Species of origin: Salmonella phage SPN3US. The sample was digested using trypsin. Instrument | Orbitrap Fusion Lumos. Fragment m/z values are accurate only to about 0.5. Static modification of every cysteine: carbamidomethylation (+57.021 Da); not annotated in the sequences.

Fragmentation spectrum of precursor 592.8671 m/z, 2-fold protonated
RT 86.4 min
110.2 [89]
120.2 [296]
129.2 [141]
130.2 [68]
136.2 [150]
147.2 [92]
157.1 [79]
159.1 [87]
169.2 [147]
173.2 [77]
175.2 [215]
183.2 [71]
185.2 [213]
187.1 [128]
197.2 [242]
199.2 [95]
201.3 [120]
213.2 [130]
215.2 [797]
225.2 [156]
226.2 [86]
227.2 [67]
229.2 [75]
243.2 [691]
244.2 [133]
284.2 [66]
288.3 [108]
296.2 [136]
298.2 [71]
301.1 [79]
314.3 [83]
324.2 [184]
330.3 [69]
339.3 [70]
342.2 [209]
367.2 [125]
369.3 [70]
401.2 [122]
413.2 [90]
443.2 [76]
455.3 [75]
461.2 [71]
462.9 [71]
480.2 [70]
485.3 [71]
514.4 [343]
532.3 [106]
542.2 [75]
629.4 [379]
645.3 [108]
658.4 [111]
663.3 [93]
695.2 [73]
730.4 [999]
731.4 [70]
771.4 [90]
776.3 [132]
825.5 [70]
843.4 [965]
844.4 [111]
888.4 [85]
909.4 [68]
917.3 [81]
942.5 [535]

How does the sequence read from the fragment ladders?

Since the precursor at m/z 592.8671 has charge 2+, its neutral mass is 1183.720 Da.

y series (read from the C-terminus; start 19.018, water plus a proton):
y1 175.2: +156.2 = R
y2 288.3: +113.1 = L/I
y3 401.2: +112.9 = L/I
y4 514.4: +113.2 = L/I
y5 629.4: +115.0 = D
y6 730.4: +101.0 = T
y7 843.4: +113.0 = L/I
y8 942.5: +99.1 = V
The gap from the last y ion to the whole peptide (MH+) is 242.2, which corresponds to maybe E + L/I, or K/Q + N; order not shown

We read the b series from the N-terminus, starting from a proton (1.007):
b2 243.2: +242.2 = maybe E + L/I, or K/Q + N; order not shown
b3 342.2: +99.0 = V
b4 455.3: +113.1 = L/I

Reading, N- to C-terminus: <gap 242.2>VLTDLLLR (unresolved stretches are given as masses). L is written for L/I.

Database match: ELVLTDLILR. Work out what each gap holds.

EL weighs 242.127, for the gap of 242.2.
The peptide's calculated mass is 1183.718 Da.

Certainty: high
Labelled peaks: y1-H2O (157.1), y1 (175.2), a2 (215.2), b2-H2O (225.2), b2 (243.2), y2 (288.3), a3 (314.3), b3-H2O (324.2), b3 (342.2), y3 (401.2), b4 (455.3), y4 (514.4), y5 (629.4), y6 (730.4), y6 isotope (731.4), y7-H2O (825.5), y7 (843.4), y7 isotope (844.4), y8 (942.5)